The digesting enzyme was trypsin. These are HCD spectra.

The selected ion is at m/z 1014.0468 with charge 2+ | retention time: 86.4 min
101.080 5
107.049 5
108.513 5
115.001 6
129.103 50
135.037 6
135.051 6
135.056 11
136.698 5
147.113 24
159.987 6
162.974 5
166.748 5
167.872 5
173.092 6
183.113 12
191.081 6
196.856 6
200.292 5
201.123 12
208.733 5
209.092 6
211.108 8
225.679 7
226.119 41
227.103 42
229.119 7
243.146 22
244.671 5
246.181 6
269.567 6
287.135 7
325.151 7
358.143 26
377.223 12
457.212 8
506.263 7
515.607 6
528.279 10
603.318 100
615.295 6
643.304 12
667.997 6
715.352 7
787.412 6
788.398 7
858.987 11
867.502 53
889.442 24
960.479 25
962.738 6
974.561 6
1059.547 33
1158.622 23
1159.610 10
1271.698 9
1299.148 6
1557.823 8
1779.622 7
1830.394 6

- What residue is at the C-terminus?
  Residue: lysine (K).

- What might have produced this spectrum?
  EVNKGDILVVATGQPEMVK
P(correct): 0.99

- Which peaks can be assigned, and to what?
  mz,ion
129.103,y1-H2O
147.113,y1
173.092,AT internal
201.123,a2
209.092,PE-H2O internal
211.108,b2-H2O
226.119,QP internal
227.103,PE internal
229.119,b2
243.146,NK internal
246.181,y2
287.135,TGQ internal
325.151,b3-H2O
358.143,PEM internal
377.223,y3
457.212,PEMV internal
506.263,y4
528.279,b5
603.318,y5
643.304,b6
788.398,y7
889.442,y8
960.479,y9
1059.547,y10
1158.622,y11
1271.698,y12

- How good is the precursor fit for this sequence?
  Calculation gives m/z 1014.0457, hence an error of +1.1 ppm.

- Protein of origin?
  C-1-tetrahydrofolate synthase, cytoplasmic (Mthfd1, Q922D8), residues 205 to 223.